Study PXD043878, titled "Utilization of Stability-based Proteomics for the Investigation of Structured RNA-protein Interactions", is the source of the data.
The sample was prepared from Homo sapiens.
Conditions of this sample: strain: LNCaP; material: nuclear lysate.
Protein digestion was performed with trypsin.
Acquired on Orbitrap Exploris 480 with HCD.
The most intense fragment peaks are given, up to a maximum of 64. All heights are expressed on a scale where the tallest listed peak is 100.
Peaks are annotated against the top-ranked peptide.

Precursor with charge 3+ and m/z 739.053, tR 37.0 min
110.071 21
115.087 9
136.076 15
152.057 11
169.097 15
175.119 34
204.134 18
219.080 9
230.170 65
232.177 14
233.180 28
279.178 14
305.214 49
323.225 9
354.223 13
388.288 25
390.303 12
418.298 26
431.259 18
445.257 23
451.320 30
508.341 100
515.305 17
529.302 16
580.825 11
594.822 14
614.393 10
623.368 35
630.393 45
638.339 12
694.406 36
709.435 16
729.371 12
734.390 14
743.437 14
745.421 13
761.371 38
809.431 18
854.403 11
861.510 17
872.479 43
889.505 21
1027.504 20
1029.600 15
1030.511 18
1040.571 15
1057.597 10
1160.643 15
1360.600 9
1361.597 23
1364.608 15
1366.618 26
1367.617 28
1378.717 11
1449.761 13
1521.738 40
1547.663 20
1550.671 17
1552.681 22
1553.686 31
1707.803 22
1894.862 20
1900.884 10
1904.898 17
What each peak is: 451.320 (y1), 508.341 (y2), 623.368 (y3), 694.406 (y4), 809.431 (y5), 1027.504 (y7), 418.298 (b1), 889.505 (b5), 445.257 (b5(2+)), 1057.597 (b7), 529.302 (b7(2+)), 594.822 (b8(2+)), 638.339 (b9(2+)), 1521.738 (b11), 761.371 (b11(2+)), 1707.803 (b13), 854.403 (b13(2+)), 614.393 (b3-NH3), 743.437 (b4-NH3), 872.479 (b5-NH3), 1040.571 (b7-NH3), 390.303 (a1), 861.510 (a5), 1029.600 (a7), 169.097 (int PA), 219.080 (int MS), 305.214 (intact tag)
Best hit: [TMTpro]-LGREEPAMSMDAN[Deamidated]GK[TMTpro] - 99%
Molecular formula: C80[13C]14H157N21[15N]4O31S2; Calculated monoisotopic mass: 2214.1270 Da; Taxon: Homo sapiens